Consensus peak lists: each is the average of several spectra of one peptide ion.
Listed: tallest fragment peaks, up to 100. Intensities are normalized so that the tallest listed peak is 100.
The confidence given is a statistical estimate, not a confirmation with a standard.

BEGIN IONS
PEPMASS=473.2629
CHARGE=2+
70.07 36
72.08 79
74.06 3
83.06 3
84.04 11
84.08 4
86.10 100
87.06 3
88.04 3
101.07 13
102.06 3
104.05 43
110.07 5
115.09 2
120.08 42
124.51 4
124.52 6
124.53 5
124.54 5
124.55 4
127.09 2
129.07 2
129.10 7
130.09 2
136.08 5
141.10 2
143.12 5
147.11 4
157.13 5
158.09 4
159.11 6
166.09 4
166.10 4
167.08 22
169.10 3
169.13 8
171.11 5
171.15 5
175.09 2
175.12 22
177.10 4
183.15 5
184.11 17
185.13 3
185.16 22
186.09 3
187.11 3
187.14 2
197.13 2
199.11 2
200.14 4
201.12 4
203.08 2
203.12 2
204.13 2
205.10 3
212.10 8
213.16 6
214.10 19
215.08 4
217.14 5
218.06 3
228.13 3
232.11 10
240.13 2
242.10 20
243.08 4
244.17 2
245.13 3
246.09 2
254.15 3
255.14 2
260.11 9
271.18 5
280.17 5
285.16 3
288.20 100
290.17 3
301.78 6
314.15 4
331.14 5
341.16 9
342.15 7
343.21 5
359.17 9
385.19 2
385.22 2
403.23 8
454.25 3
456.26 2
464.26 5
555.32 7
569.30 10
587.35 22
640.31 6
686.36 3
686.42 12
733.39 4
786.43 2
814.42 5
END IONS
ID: QMVLADIR
Reliability: 0.99
PTMs: none; Molecular formula: C40H72N12O12S; Calculated mass: 944.5113 Da; Bonds covered: 5 of 7; Protein: Macrolide export ATP-binding/permease protein MacB (macB, P75831); Protein positions: 298-305; Protein's organism: Escherichia coli; Order not shown by the fragments: Q1-M2, L4-A5
Ion assignments: [(288.20, "y2"), (86.10, "L/I immonium"), (72.08, "V immonium"), (104.05, "M immonium"), (175.12, "y1"), (185.16, "int VL-CO"), (587.35, "y5"), (242.10, "b2-H2O"), (101.07, "a1"), (686.42, "y6"), (84.04, "Q-NH3 immonium"), (232.11, "a2"), (359.17, "b3"), (341.16, "b3-H2O"), (260.11, "b2"), (403.23, "y3"), (342.15, "b3-NH3"), (640.31, "b6-H2O"), (213.16, "int VL"), (157.13, "int LA-CO"), (271.18, "y2-NH3"), (464.26, "precursor-H2O²⁺"), (243.08, "b2-NH3"), (158.09, "y1-NH3"), (454.25, "b4-H2O"), (185.13, "int LA"), (88.04, "D immonium"), (385.22, "y3-H2O"), (456.26, "y4-H2O")]

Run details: The sample comes from Escherichia coli. Fragmentation method: HCD.